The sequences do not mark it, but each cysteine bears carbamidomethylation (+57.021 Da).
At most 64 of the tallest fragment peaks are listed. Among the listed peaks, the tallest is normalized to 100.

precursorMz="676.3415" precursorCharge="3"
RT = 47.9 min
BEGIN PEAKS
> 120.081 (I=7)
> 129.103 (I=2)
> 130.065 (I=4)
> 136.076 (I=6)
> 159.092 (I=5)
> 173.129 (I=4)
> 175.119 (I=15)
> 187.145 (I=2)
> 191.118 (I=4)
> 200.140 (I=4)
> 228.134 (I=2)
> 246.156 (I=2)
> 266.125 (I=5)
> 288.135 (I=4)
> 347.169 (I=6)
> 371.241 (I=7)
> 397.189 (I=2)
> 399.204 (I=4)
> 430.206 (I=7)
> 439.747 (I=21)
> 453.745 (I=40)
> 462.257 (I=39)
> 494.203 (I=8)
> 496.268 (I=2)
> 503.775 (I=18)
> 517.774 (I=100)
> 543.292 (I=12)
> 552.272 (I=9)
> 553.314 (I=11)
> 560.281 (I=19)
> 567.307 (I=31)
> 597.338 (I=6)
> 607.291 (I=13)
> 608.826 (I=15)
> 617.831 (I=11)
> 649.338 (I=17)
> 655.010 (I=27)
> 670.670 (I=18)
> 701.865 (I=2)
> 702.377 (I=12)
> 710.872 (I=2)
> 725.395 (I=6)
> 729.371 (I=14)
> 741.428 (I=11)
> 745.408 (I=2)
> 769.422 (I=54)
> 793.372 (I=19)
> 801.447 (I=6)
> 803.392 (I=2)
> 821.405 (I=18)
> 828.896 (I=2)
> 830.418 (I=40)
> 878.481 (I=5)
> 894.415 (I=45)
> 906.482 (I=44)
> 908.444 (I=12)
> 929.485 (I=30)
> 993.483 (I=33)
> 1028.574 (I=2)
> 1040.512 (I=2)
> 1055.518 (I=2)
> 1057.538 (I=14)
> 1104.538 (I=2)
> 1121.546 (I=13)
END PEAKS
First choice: TLRPETAHQVTWLM[+15.9949]GDR, 0.99
PTMs: oxidation on M14
Molecular formula: C87H139N27O27S
Calculated mass: 2026.0054 Da
Mass error: -1.4 ppm
Explained intensity: 74%
Bond coverage: 11 of 16
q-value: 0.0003
Explained peaks:
W immonium	159.092
y1+	175.119
a2+	187.145
internal QV-CO	200.140
internal QV	228.134
internal HQ	266.125
internal TW	288.135
y3+	347.169
b3+	371.241
y6++	397.189
y4-CH4SO+	430.206
b8++	453.745
y4+	494.203
b9++	517.774
y5-CH4SO+	543.292
y9-H2O++	552.272
b10++	567.307
b5+	597.338
y5+	607.291
b11-H2O++	608.826
b11++	617.831
p-CH4SO+++	655.010
p-NH3+++	670.670
b12-H2O++	701.865
b12++	710.872
y6-CH4SO+	729.371
a7+	741.428
b7+	769.422
y6+	793.372
y14++	828.896
y7-CH4SO+	830.418
a8+	878.481
y7+	894.415
b8+	906.482
y8-CH4SO+	929.485
y8+	993.483
y9+	1121.546

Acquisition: The peptides result from digestion with trypsin. Spectra were recorded on Q Exactive using HCD fragmentation.